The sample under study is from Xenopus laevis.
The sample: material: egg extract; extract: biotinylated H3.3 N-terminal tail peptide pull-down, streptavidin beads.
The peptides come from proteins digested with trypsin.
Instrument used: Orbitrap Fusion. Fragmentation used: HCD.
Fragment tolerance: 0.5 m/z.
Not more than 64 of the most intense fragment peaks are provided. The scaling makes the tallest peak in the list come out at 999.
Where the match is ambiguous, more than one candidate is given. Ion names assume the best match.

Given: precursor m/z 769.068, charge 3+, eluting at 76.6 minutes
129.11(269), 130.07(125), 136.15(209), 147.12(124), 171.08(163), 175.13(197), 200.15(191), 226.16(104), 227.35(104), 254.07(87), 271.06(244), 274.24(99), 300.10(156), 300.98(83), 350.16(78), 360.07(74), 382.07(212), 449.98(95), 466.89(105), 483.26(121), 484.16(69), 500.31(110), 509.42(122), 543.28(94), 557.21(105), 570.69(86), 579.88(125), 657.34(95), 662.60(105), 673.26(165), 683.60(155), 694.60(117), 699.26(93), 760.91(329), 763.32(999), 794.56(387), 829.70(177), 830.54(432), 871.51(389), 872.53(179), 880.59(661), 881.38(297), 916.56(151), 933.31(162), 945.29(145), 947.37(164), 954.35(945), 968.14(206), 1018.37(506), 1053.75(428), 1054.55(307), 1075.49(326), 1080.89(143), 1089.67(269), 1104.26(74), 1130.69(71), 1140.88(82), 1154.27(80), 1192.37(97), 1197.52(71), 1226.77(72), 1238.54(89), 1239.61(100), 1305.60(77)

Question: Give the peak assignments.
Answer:
| m/z | ion |
|---|---|
| 175.13 | y1 |
| 673.26 | y6 |
| 1018.37 | y9 |
| 794.56 | y14^2 |
| 829.70 | y15^2 |
| 880.59 | y16^2 |
| 954.35 | y17^2 |
| 1053.75 | y19^2 |
| 271.06 | b3 |
| 543.28 | y5-NH3 |
| 254.07 | b3-NH3 |
| 382.07 | b4-NH3 |
| 200.15 | b2 or b4^2 |
| 871.51 | y16-H2O^2 or y8-H2O |
| 763.32 | precursor-H2O^3 |

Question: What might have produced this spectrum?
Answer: QAAQFTASVQRVESELSGQIR [confident]

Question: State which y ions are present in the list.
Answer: y1, y6, y9, y14, y15, y16, y17 and y19.

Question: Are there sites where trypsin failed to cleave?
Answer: The chain stayed uncut after R11, which makes 1.

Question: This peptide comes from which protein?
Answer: Mediator of RNA polymerase II transcription subunit 11 (med11, Q68EW7), residues 48 to 68.

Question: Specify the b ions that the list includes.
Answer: b3.